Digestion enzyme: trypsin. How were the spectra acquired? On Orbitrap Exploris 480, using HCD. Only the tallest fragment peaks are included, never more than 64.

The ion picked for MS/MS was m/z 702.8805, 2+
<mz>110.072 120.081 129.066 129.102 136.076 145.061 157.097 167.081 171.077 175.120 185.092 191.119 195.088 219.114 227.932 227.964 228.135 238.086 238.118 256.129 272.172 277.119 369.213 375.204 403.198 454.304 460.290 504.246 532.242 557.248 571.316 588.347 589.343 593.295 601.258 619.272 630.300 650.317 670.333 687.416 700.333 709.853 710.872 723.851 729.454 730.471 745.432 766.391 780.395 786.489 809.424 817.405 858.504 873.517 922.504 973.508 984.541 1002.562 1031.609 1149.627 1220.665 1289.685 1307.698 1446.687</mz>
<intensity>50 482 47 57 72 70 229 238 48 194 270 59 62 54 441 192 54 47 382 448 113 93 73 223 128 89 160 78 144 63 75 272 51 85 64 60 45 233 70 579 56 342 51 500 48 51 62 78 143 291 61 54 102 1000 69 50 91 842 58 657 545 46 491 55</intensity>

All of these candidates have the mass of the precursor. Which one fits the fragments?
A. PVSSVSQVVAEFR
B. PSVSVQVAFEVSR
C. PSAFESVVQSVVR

Pick C, PSAFESVVQSVVR.

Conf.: near certain, 99%
Ion assignments:
- y(8), 873.517
- y(9), 1002.562
- y(10), 1149.627
- y(6), 687.416
- y(11), 1220.665
- y(12), 1307.698
- immonium F, 120.081
- b(3), 256.129
- b(3)-H2O, 238.118
- y(7), 786.489
- y(5), 588.347
- b(2), 185.092
- b(2)-H2O, 167.081
- a(2), 157.097
- a(4), 375.204
- y(1), 175.120
- y(4), 460.290
- b(5), 532.242
- b(4), 403.198
- int. FE, 277.119
- y(9)-H2O, 984.541
- a(5), 504.246
- y(5)-NH3, 571.316
- b(6)-H2O, 601.258
- b(6), 619.272
- int. AF-CO, 191.119
- b(7)-H2O, 700.333
- int. AF, 219.114
- a(3), 228.135
- b(8), 817.405
- y(12)-H2O, 1289.685